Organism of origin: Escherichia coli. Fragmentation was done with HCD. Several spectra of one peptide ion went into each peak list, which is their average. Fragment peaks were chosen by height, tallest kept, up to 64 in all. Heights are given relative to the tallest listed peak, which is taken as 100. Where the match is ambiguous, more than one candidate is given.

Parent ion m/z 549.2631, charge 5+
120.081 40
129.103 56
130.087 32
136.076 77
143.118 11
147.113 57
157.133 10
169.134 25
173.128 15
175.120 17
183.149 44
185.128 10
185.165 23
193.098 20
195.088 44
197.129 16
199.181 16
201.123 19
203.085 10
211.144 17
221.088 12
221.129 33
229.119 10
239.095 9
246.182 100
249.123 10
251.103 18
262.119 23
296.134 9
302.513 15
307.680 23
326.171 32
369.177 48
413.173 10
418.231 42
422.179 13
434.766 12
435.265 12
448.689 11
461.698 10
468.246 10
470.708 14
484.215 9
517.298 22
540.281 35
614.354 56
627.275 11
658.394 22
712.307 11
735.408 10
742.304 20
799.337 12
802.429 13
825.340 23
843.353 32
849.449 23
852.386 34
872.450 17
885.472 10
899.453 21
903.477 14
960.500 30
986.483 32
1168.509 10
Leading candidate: MAMHGVDTPIDYLNSHGTSTPVGDVK (confidence 99%)
Calculated monoisotopic mass: 2741.2789 Da | Residues whose order the peaks leave open: M1-A2, M3-V6, I10-D11, Y12-H16, S19-T20, G23-D24
Fragment annotation: y1-H2O = 129.103 | y1-NH3 = 130.087 | imm(Y) = 136.076 | y1 = 147.113 | int(PV-CO) = 169.134 | int(PI-CO) = 183.149 | int(HG) = 195.088 | int(PV) = 197.129 | int(ID-CO) = 201.123 | b2 = 203.085 | int(PI) = 211.144 | int(ID) = 229.119 | y2 = 246.182 | int(HGT) = 296.134 | y6++ = 307.680 | int(PID) = 326.171 | int(PVGD) = 369.177 | b8-H2O++ = 413.173 | y4 = 418.231 | b8++ = 422.179 | b9-H2O++ = 461.698 | int(PVGDV) = 468.246 | b9++ = 470.708 | y5 = 517.298 | y11-H2O++ = 540.281 | y6 = 614.354 | b6 = 627.275 | b7 = 742.304 | y8 = 802.429 | b8-H2O = 825.340 | b8 = 843.353 | y9-H2O = 885.472 | y9 = 903.477 | y10 = 960.500 | b11 = 1168.509